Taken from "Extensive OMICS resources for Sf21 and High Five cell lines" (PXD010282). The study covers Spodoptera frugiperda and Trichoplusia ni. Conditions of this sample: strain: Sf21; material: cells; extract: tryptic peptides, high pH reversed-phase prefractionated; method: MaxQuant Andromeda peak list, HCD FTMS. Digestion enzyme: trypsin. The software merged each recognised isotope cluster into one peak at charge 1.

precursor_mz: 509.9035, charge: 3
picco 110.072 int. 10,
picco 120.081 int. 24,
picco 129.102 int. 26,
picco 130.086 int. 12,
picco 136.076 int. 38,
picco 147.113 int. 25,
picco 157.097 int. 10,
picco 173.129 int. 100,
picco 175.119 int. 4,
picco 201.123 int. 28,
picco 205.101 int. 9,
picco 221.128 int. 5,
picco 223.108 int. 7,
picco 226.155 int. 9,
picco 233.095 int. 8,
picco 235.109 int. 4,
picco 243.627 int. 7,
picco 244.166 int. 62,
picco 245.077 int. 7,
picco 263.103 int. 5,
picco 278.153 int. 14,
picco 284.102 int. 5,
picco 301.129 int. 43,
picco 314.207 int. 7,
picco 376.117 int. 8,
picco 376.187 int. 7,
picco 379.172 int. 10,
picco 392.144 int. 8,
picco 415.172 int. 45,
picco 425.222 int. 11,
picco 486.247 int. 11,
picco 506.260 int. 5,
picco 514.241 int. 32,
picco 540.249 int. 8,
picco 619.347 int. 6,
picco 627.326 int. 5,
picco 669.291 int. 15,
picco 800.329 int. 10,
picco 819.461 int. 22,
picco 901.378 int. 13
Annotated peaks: 110.072 [imm. H] | 120.081 [imm. F] | 129.102 [y1-H2O] | 130.086 [y1-NH3] | 136.076 [imm. Y] | 147.113 [y1] | 205.101 [int. TM-CO] | 233.095 [int. TM] | 235.109 [int. DF-CO] | 245.077 [int. ED] | 263.103 [int. DF] | 278.153 [y2] | 301.129 [b2] | 314.207 [int. VIT] | 376.117 [int. MED] | 392.144 [int. EDF] | 415.172 [b3] | 425.222 [y3] | 486.247 [a4] | 514.241 [b4] | 540.249 [y4] | 627.326 [b5] | 669.291 [y5] | 800.329 [y6] | 901.378 [y7]
Peptide matches:
  YHNVITMEDFMK (0.99)
Modifications: none
Bond coverage: 10 of 11
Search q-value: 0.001
Stretches of unproven order: Y1-H2